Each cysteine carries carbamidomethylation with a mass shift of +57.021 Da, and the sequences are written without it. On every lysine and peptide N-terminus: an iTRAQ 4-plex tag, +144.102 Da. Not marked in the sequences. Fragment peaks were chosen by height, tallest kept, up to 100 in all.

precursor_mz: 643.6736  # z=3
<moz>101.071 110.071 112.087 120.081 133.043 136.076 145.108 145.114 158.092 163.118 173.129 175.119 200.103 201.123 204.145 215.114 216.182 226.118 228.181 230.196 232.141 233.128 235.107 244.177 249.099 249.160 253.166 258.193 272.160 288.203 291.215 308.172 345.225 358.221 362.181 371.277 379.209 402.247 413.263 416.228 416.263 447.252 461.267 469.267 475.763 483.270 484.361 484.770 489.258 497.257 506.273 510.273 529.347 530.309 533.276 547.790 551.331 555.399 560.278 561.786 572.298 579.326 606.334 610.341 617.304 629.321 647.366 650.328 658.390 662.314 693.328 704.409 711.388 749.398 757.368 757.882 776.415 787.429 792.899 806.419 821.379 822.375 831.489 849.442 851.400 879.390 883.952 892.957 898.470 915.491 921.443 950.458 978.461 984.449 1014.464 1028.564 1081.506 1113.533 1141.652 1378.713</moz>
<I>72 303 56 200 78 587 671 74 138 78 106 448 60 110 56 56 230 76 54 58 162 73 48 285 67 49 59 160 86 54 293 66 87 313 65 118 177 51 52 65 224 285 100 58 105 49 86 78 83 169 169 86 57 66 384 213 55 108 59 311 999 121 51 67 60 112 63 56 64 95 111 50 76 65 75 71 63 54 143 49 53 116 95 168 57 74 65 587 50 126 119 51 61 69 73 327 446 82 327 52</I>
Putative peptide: SLAYLRPYQGQEFGR (confidence 99%)
Chemical formula: C85[13C]3H133N24[15N]O24 | Theoretical neutral mass: 1928.0026 Da | Mass error: -1.9 ppm | Intensity explained: 31% | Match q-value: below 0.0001 | Source protein: Neuroblastoma amplified sequence (Nbas, E9Q411) | Protein positions: 1438-1452 | Organism: Mus musculus | Order not fixed by the main ion series: L5-R6, Y8-Q9, G10-Q11
Identified fragments:
101.071  Q immonium
112.087  R-NH3 immonium
120.081  F immonium
136.076  Y immonium
145.108  intact tag
158.092  y1-NH3
175.119  y1
204.145  a1
215.114  y2-NH3
232.141  b1
345.225  b2
362.181  y3-NH3
379.209  y3
416.263  b3
530.309  YLRP internal
551.331  a4
579.326  b4
693.328  y6
711.388  b11++
792.899  y13++
831.489  b6-NH3
849.442  b13++
984.449  y8
1081.506  y9

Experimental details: organism=Mus musculus. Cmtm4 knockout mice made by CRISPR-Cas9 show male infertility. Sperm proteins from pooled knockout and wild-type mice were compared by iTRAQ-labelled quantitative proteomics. Conditions of this sample: material: sperm; itraq mix: Cmtm4 knockout and wild type. For digestion, trypsin was used. Acquisition was done on Q Exactive.